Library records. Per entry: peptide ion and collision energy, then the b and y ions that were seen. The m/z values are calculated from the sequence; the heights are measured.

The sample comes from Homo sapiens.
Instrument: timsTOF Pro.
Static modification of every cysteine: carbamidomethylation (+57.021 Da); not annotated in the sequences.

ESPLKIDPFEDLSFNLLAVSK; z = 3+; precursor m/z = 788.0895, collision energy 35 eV
m_z: 234.145 | relInt: 71 | id: y2,
m_z: 333.213 | relInt: 87 | id: y3,
m_z: 404.250 | relInt: 82 | id: y4,
m_z: 514.277 | relInt: 49 | id: b9(2+),
m_z: 517.334 | relInt: 54 | id: y5,
m_z: 630.419 | relInt: 52 | id: y6,
m_z: 636.311 | relInt: 100 | id: b11(2+),
m_z: 668.398 | relInt: 56 | id: b6,
m_z: 692.853 | relInt: 81 | id: b12(2+),
m_z: 736.369 | relInt: 50 | id: b13(2+),
m_z: 744.461 | relInt: 99 | id: y7,
m_z: 783.425 | relInt: 65 | id: b7,
m_z: 790.422 | relInt: 52 | id: y14(2+),
m_z: 891.530 | relInt: 66 | id: y8,
m_z: 978.562 | relInt: 55 | id: y9,
m_z: 1027.546 | relInt: 50 | id: b9,
m_z: 1073.593 | relInt: 54 | id: y19(2+),
m_z: 1091.646 | relInt: 51 | id: y10,
m_z: 1206.673 | relInt: 72 | id: y11,
m_z: 1271.615 | relInt: 22 | id: b11

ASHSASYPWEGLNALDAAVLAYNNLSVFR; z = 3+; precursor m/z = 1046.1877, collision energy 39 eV
m_z: 322.187 | relInt: 100 | id: y2,
m_z: 383.167 | relInt: 67 | id: b4,
m_z: 421.256 | relInt: 47 | id: y3,
m_z: 506.764 | relInt: 61 | id: y8(2+),
m_z: 508.288 | relInt: 57 | id: y4,
m_z: 598.825 | relInt: 88 | id: y10(2+),
m_z: 621.372 | relInt: 55 | id: y5,
m_z: 648.359 | relInt: 66 | id: y11(2+),
m_z: 683.878 | relInt: 51 | id: y12(2+),
m_z: 704.300 | relInt: 63 | id: b7,
m_z: 719.396 | relInt: 52 | id: y13(2+),
m_z: 735.415 | relInt: 16 | id: y6,
m_z: 736.334 | relInt: 83 | id: b14(2+),
m_z: 792.876 | relInt: 28 | id: b15(2+),
m_z: 801.353 | relInt: 50 | id: b8,
m_z: 849.458 | relInt: 87 | id: y7,
m_z: 850.389 | relInt: 69 | id: b16(2+),
m_z: 885.908 | relInt: 56 | id: b17(2+),
m_z: 921.426 | relInt: 58 | id: b18(2+),
m_z: 970.961 | relInt: 45 | id: b19(2+),
m_z: 1012.521 | relInt: 44 | id: y8,
m_z: 1027.503 | relInt: 40 | id: b20(2+),
m_z: 1063.021 | relInt: 88 | id: b21(2+),
m_z: 1083.558 | relInt: 56 | id: y9,
m_z: 1116.474 | relInt: 38 | id: b10,
m_z: 1196.642 | relInt: 25 | id: y10,
m_z: 1201.574 | relInt: 6 | id: b23(2+),
m_z: 1217.132 | relInt: 43 | id: y22(2+),
m_z: 1258.596 | relInt: 7 | id: b24(2+),
m_z: 1295.711 | relInt: 19 | id: y11,
m_z: 1358.654 | relInt: 36 | id: b26(2+)

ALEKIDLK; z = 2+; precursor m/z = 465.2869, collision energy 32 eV
m_z: 260.197 | relInt: 67 | id: y2,
m_z: 375.224 | relInt: 66 | id: y3,
m_z: 442.266 | relInt: 13 | id: b4,
m_z: 488.308 | relInt: 72 | id: y4,
m_z: 555.350 | relInt: 3 | id: b5,
m_z: 616.403 | relInt: 48 | id: y5,
m_z: 670.377 | relInt: 54 | id: b6,
m_z: 745.445 | relInt: 100 | id: y6,
m_z: 858.529 | relInt: 23 | id: y7

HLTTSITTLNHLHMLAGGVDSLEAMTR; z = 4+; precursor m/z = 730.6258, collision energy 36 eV
m_z: 352.198 | relInt: 56 | id: b3,
m_z: 407.207 | relInt: 41 | id: y3,
m_z: 478.244 | relInt: 51 | id: y4,
m_z: 607.287 | relInt: 58 | id: y5,
m_z: 610.325 | relInt: 61 | id: b11(2+),
m_z: 653.362 | relInt: 44 | id: b6,
m_z: 666.867 | relInt: 36 | id: b12(2+),
m_z: 720.371 | relInt: 49 | id: y6,
m_z: 735.397 | relInt: 78 | id: b13(2+),
m_z: 754.409 | relInt: 100 | id: b7,
m_z: 800.917 | relInt: 64 | id: b14(2+),
m_z: 807.403 | relInt: 55 | id: y7,
m_z: 855.457 | relInt: 41 | id: b8,
m_z: 857.459 | relInt: 71 | id: b15(2+),
m_z: 892.977 | relInt: 20 | id: b16(2+),
m_z: 922.430 | relInt: 42 | id: y8,
m_z: 949.999 | relInt: 47 | id: b18(2+),
m_z: 968.541 | relInt: 41 | id: b9,
m_z: 1021.498 | relInt: 35 | id: y9,
m_z: 1057.047 | relInt: 29 | id: b20(2+),
m_z: 1078.520 | relInt: 17 | id: y10,
m_z: 1100.563 | relInt: 88 | id: b21(2+),
m_z: 1134.067 | relInt: 35 | id: y21(2+),
m_z: 1135.541 | relInt: 76 | id: y11

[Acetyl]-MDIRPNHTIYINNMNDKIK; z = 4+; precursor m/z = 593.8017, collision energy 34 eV
m_z: 289.085 | relInt: 18 | id: b2,
m_z: 388.292 | relInt: 35 | id: y3,
m_z: 453.716 | relInt: 100 | id: b7(2+),
m_z: 503.319 | relInt: 48 | id: y4,
m_z: 504.240 | relInt: 65 | id: b8(2+),
m_z: 558.270 | relInt: 39 | id: b4,
m_z: 560.782 | relInt: 98 | id: b9(2+),
m_z: 617.362 | relInt: 33 | id: y5,
m_z: 642.314 | relInt: 71 | id: b10(2+),
m_z: 698.856 | relInt: 61 | id: b11(2+),
m_z: 748.402 | relInt: 63 | id: y6,
m_z: 755.877 | relInt: 71 | id: b12(2+),
m_z: 769.366 | relInt: 28 | id: b6,
m_z: 862.445 | relInt: 34 | id: y7,
m_z: 878.419 | relInt: 35 | id: b14(2+),
m_z: 906.425 | relInt: 39 | id: b7,
m_z: 907.965 | relInt: 54 | id: y15(2+),
m_z: 976.488 | relInt: 48 | id: y8,
m_z: 1283.620 | relInt: 37 | id: b10

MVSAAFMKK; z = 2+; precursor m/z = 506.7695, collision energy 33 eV
m_z: 275.208 | relInt: 50 | id: y2,
m_z: 406.248 | relInt: 51 | id: y3,
m_z: 553.317 | relInt: 100 | id: y4,
m_z: 624.354 | relInt: 59 | id: y5,
m_z: 695.391 | relInt: 32 | id: y6,
m_z: 782.423 | relInt: 29 | id: y7,
m_z: 881.491 | relInt: 47 | id: y8

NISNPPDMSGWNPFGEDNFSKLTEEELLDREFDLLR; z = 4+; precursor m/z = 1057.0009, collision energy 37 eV
m_z: 258.661 | relInt: 7 | id: y4(2+),
m_z: 315.166 | relInt: 37 | id: b3,
m_z: 429.209 | relInt: 78 | id: b4,
m_z: 526.262 | relInt: 68 | id: b5,
m_z: 663.382 | relInt: 43 | id: y5,
m_z: 738.342 | relInt: 37 | id: b7,
m_z: 774.407 | relInt: 100 | id: y12(2+),
m_z: 869.382 | relInt: 36 | id: b8,
m_z: 1063.553 | relInt: 8 | id: y8

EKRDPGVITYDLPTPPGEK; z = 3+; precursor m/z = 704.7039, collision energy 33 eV
m_z: 363.195 | relInt: 80 | id: y7(2+),
m_z: 430.230 | relInt: 41 | id: y4,
m_z: 448.253 | relInt: 98 | id: b8(2+),
m_z: 527.282 | relInt: 57 | id: y5,
m_z: 628.330 | relInt: 100 | id: y6,
m_z: 683.347 | relInt: 60 | id: b6,
m_z: 725.383 | relInt: 53 | id: y7,
m_z: 782.416 | relInt: 25 | id: b7,
m_z: 895.500 | relInt: 50 | id: b8,
m_z: 953.494 | relInt: 19 | id: y9,
m_z: 1116.557 | relInt: 24 | id: y10,
m_z: 1387.722 | relInt: 16 | id: b12

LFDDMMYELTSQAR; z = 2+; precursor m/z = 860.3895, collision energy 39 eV
m_z: 261.160 | relInt: 53 | id: b2,
m_z: 376.187 | relInt: 76 | id: b3,
m_z: 491.214 | relInt: 40 | id: b4,
m_z: 562.294 | relInt: 60 | id: y5,
m_z: 622.254 | relInt: 66 | id: b5,
m_z: 675.378 | relInt: 61 | id: y6,
m_z: 753.295 | relInt: 72 | id: b6,
m_z: 804.421 | relInt: 100 | id: y7,
m_z: 916.358 | relInt: 35 | id: b7,
m_z: 967.484 | relInt: 70 | id: y8,
m_z: 1045.401 | relInt: 30 | id: b8,
m_z: 1098.525 | relInt: 43 | id: y9,
m_z: 1229.565 | relInt: 43 | id: y10,
m_z: 1459.619 | relInt: 43 | id: y12

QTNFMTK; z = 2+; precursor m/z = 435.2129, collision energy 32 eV
m_z: 248.160 | relInt: 85 | id: y2,
m_z: 379.201 | relInt: 100 | id: y3,
m_z: 526.269 | relInt: 91 | id: y4,
m_z: 640.312 | relInt: 94 | id: y5,
m_z: 741.360 | relInt: 67 | id: y6

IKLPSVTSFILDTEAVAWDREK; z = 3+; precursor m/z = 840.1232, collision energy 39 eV
m_z: 242.186 | relInt: 73 | id: b2,
m_z: 270.181 | relInt: 100 | id: b5(2+),
m_z: 355.270 | relInt: 58 | id: b3,
m_z: 432.257 | relInt: 58 | id: y3,
m_z: 452.323 | relInt: 25 | id: b4,
m_z: 487.756 | relInt: 46 | id: y8(2+),
m_z: 600.374 | relInt: 76 | id: b11(2+),
m_z: 602.801 | relInt: 47 | id: y10(2+),
m_z: 660.315 | relInt: 42 | id: y11(2+),
m_z: 733.363 | relInt: 40 | id: y5,
m_z: 804.400 | relInt: 22 | id: y6,
m_z: 808.451 | relInt: 31 | id: b15(2+),
m_z: 903.468 | relInt: 36 | id: y7,
m_z: 940.973 | relInt: 53 | id: y16(2+),
m_z: 1034.023 | relInt: 53 | id: y18(2+),
m_z: 1082.550 | relInt: 36 | id: y19(2+),
m_z: 1103.548 | relInt: 40 | id: y9,
m_z: 1139.092 | relInt: 28 | id: y20(2+),
m_z: 1186.628 | relInt: 23 | id: b21(2+),
m_z: 1203.139 | relInt: 87 | id: y21(2+),
m_z: 1432.707 | relInt: 36 | id: y12,
m_z: 1692.859 | relInt: 54 | id: y14

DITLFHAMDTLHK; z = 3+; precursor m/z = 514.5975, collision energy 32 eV
m_z: 550.271 | relInt: 85 | id: y9(2+),
m_z: 744.371 | relInt: 69 | id: y6,
m_z: 815.408 | relInt: 58 | id: y7,
m_z: 952.467 | relInt: 100 | id: y8,
m_z: 1099.535 | relInt: 66 | id: y9

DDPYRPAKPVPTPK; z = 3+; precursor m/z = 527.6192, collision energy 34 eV
m_z: 244.166 | relInt: 39 | id: y2,
m_z: 442.266 | relInt: 31 | id: y4,
m_z: 541.334 | relInt: 100 | id: y5,
m_z: 638.387 | relInt: 21 | id: y6,
m_z: 647.278 | relInt: 5 | id: b5,
m_z: 815.368 | relInt: 30 | id: b7,
m_z: 837.519 | relInt: 24 | id: y8,
m_z: 934.572 | relInt: 25 | id: y9,
m_z: 943.463 | relInt: 17 | id: b8

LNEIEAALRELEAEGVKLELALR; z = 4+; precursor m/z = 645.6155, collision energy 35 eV
m_z: 357.177 | relInt: 49 | id: b3,
m_z: 421.777 | relInt: 65 | id: y7(2+),
m_z: 471.311 | relInt: 90 | id: y8(2+),
m_z: 499.821 | relInt: 100 | id: y9(2+),
m_z: 564.343 | relInt: 73 | id: y10(2+),
m_z: 599.304 | relInt: 41 | id: b5,
m_z: 599.861 | relInt: 54 | id: y11(2+),
m_z: 601.367 | relInt: 54 | id: y5,
m_z: 664.383 | relInt: 38 | id: y12(2+),
m_z: 714.451 | relInt: 35 | id: y6,
m_z: 785.446 | relInt: 61 | id: y14(2+),
m_z: 819.920 | relInt: 42 | id: b15(2+),
m_z: 842.546 | relInt: 50 | id: y7,
m_z: 854.462 | relInt: 35 | id: b8,
m_z: 863.497 | relInt: 68 | id: y15(2+),
m_z: 991.076 | relInt: 43 | id: y18(2+),
m_z: 998.636 | relInt: 23 | id: y9,
m_z: 1055.597 | relInt: 43 | id: y19(2+),
m_z: 1112.139 | relInt: 72 | id: y20(2+)